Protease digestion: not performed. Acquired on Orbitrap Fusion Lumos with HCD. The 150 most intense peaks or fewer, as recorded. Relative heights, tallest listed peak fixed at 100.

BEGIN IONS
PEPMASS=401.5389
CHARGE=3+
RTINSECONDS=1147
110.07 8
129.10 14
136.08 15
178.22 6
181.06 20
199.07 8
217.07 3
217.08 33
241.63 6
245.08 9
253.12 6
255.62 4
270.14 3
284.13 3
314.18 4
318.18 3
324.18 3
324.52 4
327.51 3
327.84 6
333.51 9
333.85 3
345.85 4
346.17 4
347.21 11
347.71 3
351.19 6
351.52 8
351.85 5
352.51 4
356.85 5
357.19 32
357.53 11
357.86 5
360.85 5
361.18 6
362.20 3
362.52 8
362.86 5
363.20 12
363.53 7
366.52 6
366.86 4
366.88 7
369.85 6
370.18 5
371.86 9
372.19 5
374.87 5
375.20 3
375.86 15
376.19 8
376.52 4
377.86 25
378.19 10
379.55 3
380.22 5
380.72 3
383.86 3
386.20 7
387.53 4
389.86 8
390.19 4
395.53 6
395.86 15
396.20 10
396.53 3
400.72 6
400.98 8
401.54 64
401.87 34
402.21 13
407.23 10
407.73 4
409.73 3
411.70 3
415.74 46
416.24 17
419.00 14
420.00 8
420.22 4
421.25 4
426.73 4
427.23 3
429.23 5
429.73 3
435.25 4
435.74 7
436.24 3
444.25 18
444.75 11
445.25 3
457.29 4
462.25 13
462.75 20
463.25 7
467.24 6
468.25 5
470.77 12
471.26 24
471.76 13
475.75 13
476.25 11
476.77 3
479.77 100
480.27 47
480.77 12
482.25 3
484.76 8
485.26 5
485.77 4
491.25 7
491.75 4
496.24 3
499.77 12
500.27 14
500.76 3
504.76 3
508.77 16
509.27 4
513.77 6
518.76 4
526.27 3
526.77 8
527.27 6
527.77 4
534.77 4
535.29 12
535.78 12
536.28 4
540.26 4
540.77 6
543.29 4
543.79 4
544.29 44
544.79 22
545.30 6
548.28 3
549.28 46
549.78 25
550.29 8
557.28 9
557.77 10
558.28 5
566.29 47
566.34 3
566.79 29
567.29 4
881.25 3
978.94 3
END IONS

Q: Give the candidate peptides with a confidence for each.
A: DEQHRRKYA [confident, 99%]

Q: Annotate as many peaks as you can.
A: y2+ 253.12, y5++ 347.21, y6++ 415.74, y7++ 479.77, y8++ 544.29, y8+++ 363.20, b2+ 245.08, b6++ 411.70, b7++ 475.75, b8++ 557.28, y6-NH3++ 407.23, y7-NH3++ 471.26, y8-H2O++ 535.29, b7-NH3++ 467.24, b8-H2O++ 548.28, a2+ 217.08, prec-H2O+++ 395.53, prec-NH3+++ 395.86, prec+++ 401.54, immonium H 110.07, immonium Y 136.08, y5++ 13C 347.71, y8+++ 13C 363.53, prec-NH3+++ 13C 396.20, prec-NH3+++ 13C2 396.53, prec+++ 13C 401.87, prec+++ 13C2 402.21, y6-NH3++ 13C 407.73, y6++ 13C 416.24, y7-NH3++ 13C 471.76, b7++ 13C 476.25, y7++ 13C 480.27, y7++ 13C2 480.77, y8-H2O++ 13C 535.78, y8-H2O++ 13C2 536.28, y8++ 13C 544.79, y8++ 13C2 545.30